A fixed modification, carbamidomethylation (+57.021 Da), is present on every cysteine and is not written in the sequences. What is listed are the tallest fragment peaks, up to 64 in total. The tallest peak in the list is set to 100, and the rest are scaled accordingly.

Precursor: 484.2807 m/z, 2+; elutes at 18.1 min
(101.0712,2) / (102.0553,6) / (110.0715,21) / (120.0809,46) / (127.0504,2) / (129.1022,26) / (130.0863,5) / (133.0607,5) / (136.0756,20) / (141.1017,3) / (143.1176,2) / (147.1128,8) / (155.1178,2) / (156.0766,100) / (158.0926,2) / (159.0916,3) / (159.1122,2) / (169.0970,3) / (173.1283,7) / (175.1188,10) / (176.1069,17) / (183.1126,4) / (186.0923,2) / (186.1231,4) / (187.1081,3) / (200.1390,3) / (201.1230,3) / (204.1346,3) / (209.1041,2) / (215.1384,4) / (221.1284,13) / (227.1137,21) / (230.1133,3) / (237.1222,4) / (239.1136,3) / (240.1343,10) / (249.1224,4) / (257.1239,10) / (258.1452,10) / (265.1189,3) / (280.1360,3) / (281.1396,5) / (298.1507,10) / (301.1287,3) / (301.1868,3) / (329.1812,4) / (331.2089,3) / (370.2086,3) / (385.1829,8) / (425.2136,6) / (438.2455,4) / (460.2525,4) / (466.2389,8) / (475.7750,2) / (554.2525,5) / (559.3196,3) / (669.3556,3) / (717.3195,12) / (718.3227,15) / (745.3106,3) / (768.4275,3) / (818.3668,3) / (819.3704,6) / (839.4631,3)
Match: KAVDALLTH (prob. 0.99)
Chemical formula: C43H74N12O13 | Precursor error: -3.1 ppm | Intensity explained: 29% | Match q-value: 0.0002 | Organism: Homo sapiens | Measured neutral mass: 966.547 Da | Specificity: one end was not made by the enzyme | Order taken from the database: D4-L6
Marked peaks: 156.0766 (y1), 110.0715 (immonium H), 257.1239 (y2), 183.1126 (b2-NH3), 370.2086 (y3), 239.1136 (y2-H2O), 768.4275 (y7), 669.3556 (y6), 839.4631 (y8), 200.1390 (b2)

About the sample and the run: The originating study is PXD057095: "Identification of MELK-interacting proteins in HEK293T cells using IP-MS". The sample was obtained from Homo sapiens. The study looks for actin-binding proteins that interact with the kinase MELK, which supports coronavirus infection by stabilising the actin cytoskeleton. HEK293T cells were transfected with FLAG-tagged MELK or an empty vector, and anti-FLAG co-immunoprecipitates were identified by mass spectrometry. Sample conditions: strain: HEK293T; material: cell lysate; extract: anti-FLAG immunoprecipitate, 3×FLAG peptide eluate; time: 48 h after transfection. The protease used was trypsin. Recorded with HCD fragmentation (instrument: Q Exactive HF).